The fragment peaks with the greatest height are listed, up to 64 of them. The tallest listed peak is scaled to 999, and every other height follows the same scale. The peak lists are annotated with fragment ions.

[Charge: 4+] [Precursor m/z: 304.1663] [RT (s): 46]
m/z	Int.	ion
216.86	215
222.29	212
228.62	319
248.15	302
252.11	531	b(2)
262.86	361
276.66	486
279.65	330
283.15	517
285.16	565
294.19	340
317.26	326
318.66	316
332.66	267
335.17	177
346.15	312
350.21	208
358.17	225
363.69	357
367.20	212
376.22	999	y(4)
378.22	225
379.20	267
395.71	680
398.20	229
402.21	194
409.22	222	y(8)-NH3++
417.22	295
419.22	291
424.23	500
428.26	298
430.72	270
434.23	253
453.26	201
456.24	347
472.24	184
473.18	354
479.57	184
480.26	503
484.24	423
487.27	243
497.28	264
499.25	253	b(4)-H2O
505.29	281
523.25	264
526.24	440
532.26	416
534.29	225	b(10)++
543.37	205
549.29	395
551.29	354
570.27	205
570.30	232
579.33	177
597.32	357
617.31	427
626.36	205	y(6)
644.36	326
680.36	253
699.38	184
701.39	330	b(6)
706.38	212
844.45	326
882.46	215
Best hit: NHKHALHGTAK (possible)

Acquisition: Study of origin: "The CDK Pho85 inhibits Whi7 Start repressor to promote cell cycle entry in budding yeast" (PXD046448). Material from Saccharomyces cerevisiae was analysed. Sample details: genotype: wild type; method: TiO2 phospho enrichment, timsTOF Flex ddaPASEF. For digestion, trypsin was used.